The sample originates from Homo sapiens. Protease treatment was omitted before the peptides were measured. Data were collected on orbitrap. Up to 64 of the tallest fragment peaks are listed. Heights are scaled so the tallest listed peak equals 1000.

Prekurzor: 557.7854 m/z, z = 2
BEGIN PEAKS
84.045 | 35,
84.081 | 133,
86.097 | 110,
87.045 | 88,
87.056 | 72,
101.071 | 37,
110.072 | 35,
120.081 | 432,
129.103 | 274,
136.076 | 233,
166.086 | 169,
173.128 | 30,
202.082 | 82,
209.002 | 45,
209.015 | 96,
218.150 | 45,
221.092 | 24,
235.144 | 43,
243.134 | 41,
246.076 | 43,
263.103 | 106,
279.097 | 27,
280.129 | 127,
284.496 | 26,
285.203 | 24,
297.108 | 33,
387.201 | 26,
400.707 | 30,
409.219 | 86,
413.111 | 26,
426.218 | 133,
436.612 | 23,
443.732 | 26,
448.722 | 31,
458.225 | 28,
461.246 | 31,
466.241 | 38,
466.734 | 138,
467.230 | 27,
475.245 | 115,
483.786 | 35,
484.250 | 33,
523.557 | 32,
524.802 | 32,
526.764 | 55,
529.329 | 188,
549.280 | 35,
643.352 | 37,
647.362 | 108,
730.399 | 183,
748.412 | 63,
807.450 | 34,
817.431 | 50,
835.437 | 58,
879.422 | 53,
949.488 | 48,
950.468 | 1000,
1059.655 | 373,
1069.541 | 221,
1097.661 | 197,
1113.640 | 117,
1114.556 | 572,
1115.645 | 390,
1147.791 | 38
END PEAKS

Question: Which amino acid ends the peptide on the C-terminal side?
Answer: F, that is, phenylalanine.

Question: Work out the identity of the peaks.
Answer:
- 166.086: y1 +F
- 280.129: y2 +N
- 285.203: b2 +KR
- 647.362: b5 +FSQ
- 748.412: b6 +T
- 835.437: b7 +S
- 949.488: b8 +N
- 475.245: b8^2
- 263.103: y2-NH3
- 730.399: b6-H2O
- 817.431: b7-H2O
- 409.219: b7-H2O^2
- 466.241: b8-H2O^2
- 466.734: b8-NH3^2
- 807.450: a7
- 1114.556: precursor
- 84.045: imm(Q-NH3)
- 84.081: imm(K-NH3)
- 87.056: imm(N)
- 101.071: imm(Q)
- 120.081: imm(F)

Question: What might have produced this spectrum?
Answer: KRFSQTSNF (99%)

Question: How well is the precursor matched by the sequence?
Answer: Calculated m/z 557.7856 implies an error of -0.4 ppm.

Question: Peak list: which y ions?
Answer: y1 and y2.

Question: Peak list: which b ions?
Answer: b2, b5, b6, b7 and b8.